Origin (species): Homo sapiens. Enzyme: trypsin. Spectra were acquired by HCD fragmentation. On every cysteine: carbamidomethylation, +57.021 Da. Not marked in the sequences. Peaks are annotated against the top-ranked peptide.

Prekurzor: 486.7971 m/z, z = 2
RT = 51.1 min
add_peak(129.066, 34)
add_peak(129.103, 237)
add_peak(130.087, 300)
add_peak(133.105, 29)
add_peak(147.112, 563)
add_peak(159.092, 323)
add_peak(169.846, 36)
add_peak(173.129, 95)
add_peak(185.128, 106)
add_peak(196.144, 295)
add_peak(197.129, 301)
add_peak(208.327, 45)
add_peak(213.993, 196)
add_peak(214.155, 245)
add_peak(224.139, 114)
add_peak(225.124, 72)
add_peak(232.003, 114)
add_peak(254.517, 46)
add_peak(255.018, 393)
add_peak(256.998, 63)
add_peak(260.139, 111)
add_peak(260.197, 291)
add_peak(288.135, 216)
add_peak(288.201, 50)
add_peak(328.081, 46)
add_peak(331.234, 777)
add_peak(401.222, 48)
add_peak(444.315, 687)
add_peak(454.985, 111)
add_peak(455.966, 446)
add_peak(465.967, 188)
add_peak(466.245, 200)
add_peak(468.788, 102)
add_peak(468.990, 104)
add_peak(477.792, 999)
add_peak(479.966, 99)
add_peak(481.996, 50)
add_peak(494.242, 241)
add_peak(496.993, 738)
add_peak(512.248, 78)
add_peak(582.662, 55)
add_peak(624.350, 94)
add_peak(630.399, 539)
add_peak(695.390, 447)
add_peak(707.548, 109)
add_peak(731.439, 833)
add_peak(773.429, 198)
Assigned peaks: y1 = 147.112; y2 = 260.197; y3 = 331.234; y4 = 444.315; y5 = 630.399; y6 = 731.439; y1-H2O = 129.103; y1-NH3 = 130.087; b2-H2O = 224.139; b2-NH3 = 225.124; b4-NH3 = 512.248; b5-H2O = 624.350; b6-H2O = 695.390; a2 = 214.155; precursor-H2O^2 = 477.792; int(IA) = 185.128; int(TW-CO) = 260.139; int(TW) = 288.135; imm W = 159.092
Candidates, best first: {"QLTWIALK": "high, 99%"}
Elemental formula: C47H77N11O11
Monoisotopic mass: 971.5804 Da
Matched intensity: 61%
Bonds covered: 6 of 7
Source protein: Calmodulin-binding transcription activator 2 (CAMTA2, O94983)
Location: 1087-1094
Residues the ladder does not order: Q1-L2